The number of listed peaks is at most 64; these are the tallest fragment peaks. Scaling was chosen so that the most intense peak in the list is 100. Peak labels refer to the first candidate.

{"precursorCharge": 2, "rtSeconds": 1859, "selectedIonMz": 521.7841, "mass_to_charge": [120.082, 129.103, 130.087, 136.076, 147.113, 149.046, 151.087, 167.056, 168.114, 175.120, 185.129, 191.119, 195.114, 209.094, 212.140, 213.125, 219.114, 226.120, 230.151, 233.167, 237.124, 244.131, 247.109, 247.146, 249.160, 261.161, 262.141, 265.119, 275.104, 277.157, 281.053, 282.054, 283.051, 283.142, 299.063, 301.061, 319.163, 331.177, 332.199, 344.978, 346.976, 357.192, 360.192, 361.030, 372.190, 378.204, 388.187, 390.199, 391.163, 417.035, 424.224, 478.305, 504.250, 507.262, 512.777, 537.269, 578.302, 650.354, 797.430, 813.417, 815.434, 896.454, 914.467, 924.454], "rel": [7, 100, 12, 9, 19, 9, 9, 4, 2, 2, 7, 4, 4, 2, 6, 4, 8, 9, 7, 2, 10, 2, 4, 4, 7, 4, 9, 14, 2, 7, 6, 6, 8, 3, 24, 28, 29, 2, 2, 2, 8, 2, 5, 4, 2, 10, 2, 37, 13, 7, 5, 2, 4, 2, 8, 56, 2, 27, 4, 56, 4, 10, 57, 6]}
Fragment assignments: imm(F) (120.08), y1-18 (129.10), y1-17 (130.09), imm(Y) (136.08), y1 (147.11), FA-28 internal (191.12), b2-18 (212.14), b2-17 (213.13), FA internal (219.11), b2 (230.15), IF-28 internal (233.17), TY-28 internal (237.12), y2-18 (244.13), TY-18 internal (247.11), YI-28 internal (249.16), IF internal (261.16), y2 (262.14), TY internal (265.12), YI internal (277.16), y3 (319.16), IFA internal (332.20), TYI-18 internal (360.19), y4-18 (372.19), TYI internal (378.20), y4 (390.20), FAGD internal (391.16), YIF internal (424.22), parent-18^2 (512.78), y5 (537.27), y6 (650.35), y7 (813.42), b8 (896.45), y8 (914.47)
Shortlist:
1. KTYIFAGDK - 0.99
Share of listed intensity explained: 75%
Backbone bonds with an ion: 8 of 8
From protein: 72 kDa type IV collagenase (MMP2, P08253)
Measured neutral mass: 1041.554 Da

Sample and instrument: Biological source: Homo sapiens. Digested with trypsin. Acquired with HCD fragmentation.